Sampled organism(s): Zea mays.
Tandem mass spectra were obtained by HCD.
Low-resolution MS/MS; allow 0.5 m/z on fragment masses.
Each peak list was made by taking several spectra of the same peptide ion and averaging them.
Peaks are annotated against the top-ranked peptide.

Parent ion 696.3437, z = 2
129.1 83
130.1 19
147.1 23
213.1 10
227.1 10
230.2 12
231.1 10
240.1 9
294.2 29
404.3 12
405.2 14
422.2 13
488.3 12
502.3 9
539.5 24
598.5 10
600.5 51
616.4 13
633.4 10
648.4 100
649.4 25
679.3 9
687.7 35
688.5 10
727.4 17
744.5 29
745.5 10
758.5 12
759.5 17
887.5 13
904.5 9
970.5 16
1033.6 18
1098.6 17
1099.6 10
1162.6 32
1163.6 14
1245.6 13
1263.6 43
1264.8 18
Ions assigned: y1-H2O at 129.1, y1 at 147.1, b2-NH3 at 213.1, b2 at 230.2, y2 at 294.2, y3-H2O at 404.3, y3-NH3 at 405.2, y3 at 422.2, b4 at 488.3, b5 at 616.4, y5 at 648.4, y5 isotope at 649.4, precursor-H2O 2+ at 687.7, b6-NH3 at 727.4, b6 at 744.5, b6 isotope at 745.5, y6-NH3 at 759.5, y7-NH3 at 887.5, y7 at 904.5, b8 at 970.5, y8 at 1033.6, b9 at 1098.6, b9 isotope at 1099.6, y9 at 1162.6, y9 isotope at 1163.6, b10 at 1245.6, y10 at 1263.6, y10 isotope at 1264.8
Proposed peptide: KTEEQQPEQFK (confidence 99%)
Matched intensity: 78%; Backbone bonds with an ion: 9 of 10